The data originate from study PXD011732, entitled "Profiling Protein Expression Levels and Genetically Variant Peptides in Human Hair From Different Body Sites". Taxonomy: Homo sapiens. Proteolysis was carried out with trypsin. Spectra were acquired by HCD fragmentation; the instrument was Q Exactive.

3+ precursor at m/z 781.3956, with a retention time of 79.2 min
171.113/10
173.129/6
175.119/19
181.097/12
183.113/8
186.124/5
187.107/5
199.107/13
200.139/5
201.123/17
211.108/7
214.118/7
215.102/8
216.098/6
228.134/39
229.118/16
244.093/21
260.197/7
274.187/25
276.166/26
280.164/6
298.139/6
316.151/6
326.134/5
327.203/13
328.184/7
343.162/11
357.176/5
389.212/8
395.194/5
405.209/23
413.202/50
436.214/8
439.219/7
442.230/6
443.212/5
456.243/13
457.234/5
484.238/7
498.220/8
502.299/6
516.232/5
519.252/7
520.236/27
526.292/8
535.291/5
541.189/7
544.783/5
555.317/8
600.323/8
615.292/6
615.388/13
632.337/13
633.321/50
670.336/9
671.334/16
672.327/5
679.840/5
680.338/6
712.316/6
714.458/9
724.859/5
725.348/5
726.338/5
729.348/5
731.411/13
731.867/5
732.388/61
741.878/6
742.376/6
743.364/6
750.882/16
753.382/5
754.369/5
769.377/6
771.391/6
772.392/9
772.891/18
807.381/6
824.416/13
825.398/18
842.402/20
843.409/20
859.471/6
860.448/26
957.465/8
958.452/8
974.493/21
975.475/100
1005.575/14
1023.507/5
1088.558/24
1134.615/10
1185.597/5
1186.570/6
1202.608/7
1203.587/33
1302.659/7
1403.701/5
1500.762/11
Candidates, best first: {"LNVEVDTAPTVDLN(+0.98)QVLN(+0.98)ETR": "high, 98%"}
Modifications: deamidation on N14 and deamidation on N18
Chemical formula: C99H164N26O39
Cleavages seen: 19 of 20
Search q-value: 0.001
Observed mass: 2341.165 Da
Residues the ladder does not order: L1-N2
Identified fragments: y1 at 175.119, y2 at 276.166, y3 at 405.209, y4 at 520.236, y5 at 633.321, y6 at 732.388, y7 at 860.448, y8 at 975.475, y9 at 1088.558, y9^2 at 544.783, y10 at 1203.587, y11 at 1302.659, y12 at 1403.701, y13 at 1500.762, y13^2 at 750.882, b2 at 228.134, b3 at 327.203, b4 at 456.243, b5 at 555.317, b6 at 670.336, b7 at 771.391, y8-H2O at 957.465, y8-NH3 at 958.452, y13-H2O^2 at 741.878, b2-NH3 at 211.108, b4-NH3 at 439.219, b7-H2O at 753.382, b8-H2O at 824.416, b8-NH3 at 825.398, b10-NH3 at 1023.507, a2 at 200.139, internal PT-CO at 171.113, internal TV-CO at 173.129, internal PT-H2O at 181.097, internal TV-H2O at 183.113, internal NV-CO at 186.124, internal VD-CO at 187.107, internal PT at 199.107, internal TV at 201.123, internal NV at 214.118, internal VD at 215.102, internal N(+0.98)Q-CO at 216.098, internal VE at 229.118, internal N(+0.98)Q at 244.093, internal VDT-H2O at 298.139, internal VDT at 316.151, internal VEV at 328.184, internal NVE at 343.162, internal LN(+0.98)Q at 357.176, internal PTVD at 413.202, internal NVEV at 442.230, internal VEVD at 443.212, y13-H2O^2+i at 742.376